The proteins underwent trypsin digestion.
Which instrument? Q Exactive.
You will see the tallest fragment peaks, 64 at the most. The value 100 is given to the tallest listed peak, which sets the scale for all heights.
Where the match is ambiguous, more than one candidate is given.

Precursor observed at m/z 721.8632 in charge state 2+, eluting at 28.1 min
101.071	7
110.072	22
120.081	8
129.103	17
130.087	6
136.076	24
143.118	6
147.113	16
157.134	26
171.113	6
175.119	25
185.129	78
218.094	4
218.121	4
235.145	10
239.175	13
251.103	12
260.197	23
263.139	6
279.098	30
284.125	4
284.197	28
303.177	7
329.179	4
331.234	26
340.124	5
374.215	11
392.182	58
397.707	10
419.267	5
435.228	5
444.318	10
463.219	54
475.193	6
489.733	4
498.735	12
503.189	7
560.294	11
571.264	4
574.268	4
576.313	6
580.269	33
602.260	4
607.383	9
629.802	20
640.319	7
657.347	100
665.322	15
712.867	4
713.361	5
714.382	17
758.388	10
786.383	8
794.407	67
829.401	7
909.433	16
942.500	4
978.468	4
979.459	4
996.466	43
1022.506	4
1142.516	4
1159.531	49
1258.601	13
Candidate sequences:
1. LAVYSDHPWAQR (very high)
Modifications: none; Molecular formula: C66H95N19O18; Theoretical neutral mass: 1441.7102 Da; Precursor mass error: +1.1 ppm; Matched intensity: 65%; Residues the ladder does not order: none
Fragment ions:
175.119,y1
303.177,y2
374.215,y3
560.294,y4
657.347,y5
794.407,y6
397.707,y6(2+)
909.433,y7
996.466,y8
498.735,y8(2+)
1159.531,y9
580.269,y9(2+)
1258.601,y10
629.802,y10(2+)
665.322,y11(2+)
185.129,b2
284.197,b3
786.383,b7
640.319,y5-NH3
489.733,y8-H2O(2+)
571.264,y9-H2O(2+)
157.134,a2
758.388,a7
143.118,int(AV-CO)
171.113,int(AV)
235.145,int(VY-CO)
251.103,int(YS)
263.139,int(VY)
340.124,int(SDH)
503.189,int(YSDH)
101.071,imm. Q
110.072,imm. H
136.076,imm. Y